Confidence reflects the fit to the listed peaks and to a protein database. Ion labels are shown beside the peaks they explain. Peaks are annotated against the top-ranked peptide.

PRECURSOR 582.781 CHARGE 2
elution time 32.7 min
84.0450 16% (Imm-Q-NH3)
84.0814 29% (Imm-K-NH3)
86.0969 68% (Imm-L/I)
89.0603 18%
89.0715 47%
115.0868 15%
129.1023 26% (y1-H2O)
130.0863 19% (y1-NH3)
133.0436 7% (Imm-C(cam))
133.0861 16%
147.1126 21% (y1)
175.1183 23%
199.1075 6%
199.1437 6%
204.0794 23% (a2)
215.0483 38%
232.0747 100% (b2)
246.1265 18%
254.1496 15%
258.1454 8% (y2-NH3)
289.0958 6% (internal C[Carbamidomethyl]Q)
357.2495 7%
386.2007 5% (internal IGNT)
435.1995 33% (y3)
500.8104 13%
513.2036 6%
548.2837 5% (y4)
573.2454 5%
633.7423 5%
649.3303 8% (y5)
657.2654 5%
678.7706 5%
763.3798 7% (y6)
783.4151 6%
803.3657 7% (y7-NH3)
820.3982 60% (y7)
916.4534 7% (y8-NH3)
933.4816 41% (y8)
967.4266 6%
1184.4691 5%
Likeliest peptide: AC[Carbamidomethyl]IGNTLC[Carbamidomethyl]QK
Assignment confidence: 99%
Chemical formula: C46H81N15O16S2
Calculated mass: 1163.5427 Da
Explained intensity: 65%
Backbone bonds with an ion: 7 of 9
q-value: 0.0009
From protein: Ubiquitin-like modifier-activating enzyme 6 (Uba6, Q8C7R4)
Residues: 448-457
Taxon: Mus musculus
Precursor neutral mass: 1163.547 Da
Order not fixed by the main ion series: A1-C2, C8-Q9

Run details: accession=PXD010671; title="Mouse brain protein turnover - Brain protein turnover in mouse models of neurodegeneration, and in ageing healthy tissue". Organism(s): Mus musculus. Sample details: medium: heavy lysine (13C6-lysine) diet. Proteins were cut into peptides with trypsin. The mass spectrometer used was Q Exactive, with HCD as the fragmentation method.